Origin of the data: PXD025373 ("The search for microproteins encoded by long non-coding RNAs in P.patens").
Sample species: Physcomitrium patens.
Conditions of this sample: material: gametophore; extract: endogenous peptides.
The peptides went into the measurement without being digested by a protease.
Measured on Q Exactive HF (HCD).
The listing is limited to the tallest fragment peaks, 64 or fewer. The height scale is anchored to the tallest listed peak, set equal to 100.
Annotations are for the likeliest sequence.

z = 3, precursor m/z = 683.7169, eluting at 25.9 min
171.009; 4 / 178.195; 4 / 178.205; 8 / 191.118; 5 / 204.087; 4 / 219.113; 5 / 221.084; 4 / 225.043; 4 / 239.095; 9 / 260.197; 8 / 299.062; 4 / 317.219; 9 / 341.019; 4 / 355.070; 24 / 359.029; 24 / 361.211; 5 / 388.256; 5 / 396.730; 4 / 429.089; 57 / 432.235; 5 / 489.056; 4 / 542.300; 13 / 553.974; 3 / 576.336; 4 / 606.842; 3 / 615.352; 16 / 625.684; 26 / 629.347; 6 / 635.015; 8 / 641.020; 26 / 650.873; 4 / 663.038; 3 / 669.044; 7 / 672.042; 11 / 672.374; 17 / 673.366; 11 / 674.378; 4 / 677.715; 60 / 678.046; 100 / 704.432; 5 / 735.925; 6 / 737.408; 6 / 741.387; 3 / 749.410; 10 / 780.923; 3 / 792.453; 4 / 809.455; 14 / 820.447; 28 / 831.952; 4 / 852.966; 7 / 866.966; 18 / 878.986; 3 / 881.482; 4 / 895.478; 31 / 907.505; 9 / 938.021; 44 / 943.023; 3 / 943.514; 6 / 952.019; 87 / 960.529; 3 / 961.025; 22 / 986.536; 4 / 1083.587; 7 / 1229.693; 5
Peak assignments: 191.118 = a2, 219.113 = b2, 260.197 = y2, 317.219 = y3, 388.256 = y4, 432.235 = b4, 576.336 = y6, 606.842 = y12-NH3++, 615.352 = y12++, 650.873 = y13++, 673.366 = b13++, 677.715 = parent-H2O+++, 678.046 = parent-NH3+++, 704.432 = y7, 735.925 = y15++, 737.408 = b14++, 749.410 = b7, 780.923 = b15++, 792.453 = a8, 809.455 = y16++, 820.447 = b8, 866.966 = b17++, 895.478 = b18++, 907.505 = y18-NH3++, 943.023 = b19-H2O++, 943.514 = b19-NH3++, 952.019 = b19++, 1229.693 = y12
Rank 1: FAGRFGLAPSANRKSTAGLK [near certain]
Modified residues: none
Chemical formula: C91H149N29O25
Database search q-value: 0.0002
Order not shown by the fragments: F1-A2, G3-R4, G6-L7, P9-R13